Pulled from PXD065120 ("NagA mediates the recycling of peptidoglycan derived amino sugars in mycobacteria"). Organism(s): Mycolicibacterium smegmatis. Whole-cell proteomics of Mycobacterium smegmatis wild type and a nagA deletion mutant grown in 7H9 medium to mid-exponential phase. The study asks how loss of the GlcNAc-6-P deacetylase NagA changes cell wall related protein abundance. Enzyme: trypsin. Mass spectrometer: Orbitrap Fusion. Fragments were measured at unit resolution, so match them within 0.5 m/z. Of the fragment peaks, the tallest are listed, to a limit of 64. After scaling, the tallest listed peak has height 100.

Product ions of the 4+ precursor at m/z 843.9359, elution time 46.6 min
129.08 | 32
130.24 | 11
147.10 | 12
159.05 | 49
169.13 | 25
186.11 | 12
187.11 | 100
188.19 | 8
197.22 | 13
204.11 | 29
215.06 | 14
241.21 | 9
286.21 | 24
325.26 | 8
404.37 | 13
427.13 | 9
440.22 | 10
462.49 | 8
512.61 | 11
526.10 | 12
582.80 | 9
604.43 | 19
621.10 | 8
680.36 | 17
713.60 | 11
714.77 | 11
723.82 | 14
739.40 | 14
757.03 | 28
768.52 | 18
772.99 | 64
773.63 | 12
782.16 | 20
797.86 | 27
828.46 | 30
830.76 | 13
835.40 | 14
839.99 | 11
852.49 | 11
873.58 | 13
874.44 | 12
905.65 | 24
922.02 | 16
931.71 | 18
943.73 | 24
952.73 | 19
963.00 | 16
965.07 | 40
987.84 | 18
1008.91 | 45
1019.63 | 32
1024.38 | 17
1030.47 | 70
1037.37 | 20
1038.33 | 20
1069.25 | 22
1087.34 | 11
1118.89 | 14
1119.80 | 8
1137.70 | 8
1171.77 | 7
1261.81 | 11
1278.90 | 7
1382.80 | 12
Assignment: SVVPVKDQNGLVVLDHDEHM(+15.99)RPGTTVESLGK
Match probability: 0.99
Alternatives: -
Formula: C144H238N42O49S; Intensity explained: 36%; Backbone bonds with an ion: 11 of 30; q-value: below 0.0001; Source protein: Acetyl-CoA acetyltransferase (MSMEG_5721, A0R466); Position in protein: 190-220
Fragment annotation: 129.08 [y1-H2O]; 147.10 [y1]; 159.05 [a2]; 169.13 [b2-H2O]; 186.11 [y2-H2O]; 187.11 [b2]; 204.11 [y2]; 286.21 [b3]; 404.37 [y4]; 680.36 [y18 3+]; 773.63 [b15-H2O 2+]; 905.65 [y16 2+]; 922.02 [y25 3+]; 963.00 [y17 2+]; 1019.63 [y18 2+]; 1069.25 [y19 2+]; 1118.89 [y20 2+]; 1137.70 [b11]